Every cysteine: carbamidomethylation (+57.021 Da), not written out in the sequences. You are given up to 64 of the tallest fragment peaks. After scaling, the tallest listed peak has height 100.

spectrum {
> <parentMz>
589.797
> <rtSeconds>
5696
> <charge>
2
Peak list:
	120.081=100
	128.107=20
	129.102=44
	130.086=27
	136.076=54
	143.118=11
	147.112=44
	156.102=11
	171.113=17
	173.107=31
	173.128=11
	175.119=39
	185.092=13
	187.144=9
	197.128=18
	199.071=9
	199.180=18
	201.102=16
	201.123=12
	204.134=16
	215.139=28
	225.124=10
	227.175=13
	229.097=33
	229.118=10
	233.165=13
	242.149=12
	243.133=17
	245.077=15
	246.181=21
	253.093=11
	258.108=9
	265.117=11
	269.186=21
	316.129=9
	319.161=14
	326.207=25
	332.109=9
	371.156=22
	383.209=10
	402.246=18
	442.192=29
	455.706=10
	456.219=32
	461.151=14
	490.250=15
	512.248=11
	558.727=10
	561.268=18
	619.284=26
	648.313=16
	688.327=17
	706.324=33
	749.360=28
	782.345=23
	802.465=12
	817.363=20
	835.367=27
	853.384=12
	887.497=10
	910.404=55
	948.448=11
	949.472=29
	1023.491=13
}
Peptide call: (+42.01)-LLGAYYHDGK (0.85)
Modifications: acetylation on the N-terminus
Molecular formula: C55H79N13O16
Calculated mass: 1177.5768 Da
Matched intensity: 38%
Bonds covered: 9 of 9
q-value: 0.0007
Protein: Serine/threonine-protein kinase 10 (STK10, O94804)
Species: Homo sapiens
Residues the ladder does not order: none
Assigned peaks:
mz,ion
147.11,y1 +K
204.13,y2 +G
319.16,y3 +D
456.22,y4 +H
619.28,y5 +Y
782.35,y6 +Y
853.38,y7 +A
910.40,y8 +G
455.71,y8 2+
1023.49,y9 +L
512.25,y9 2+
156.10,b1 +(+42.01)-L
269.19,b2 +L
326.21,b3 +G
129.10,y1-H2O
130.09,y1-NH3
835.37,y7-H2O
128.11,a1
242.15,int. LGA
136.08,imm Y

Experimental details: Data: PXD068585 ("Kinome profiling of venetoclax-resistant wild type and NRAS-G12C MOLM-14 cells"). Sample source (organism): Homo sapiens. Protease: trypsin. How were the spectra acquired? On Q Exactive HF, using HCD.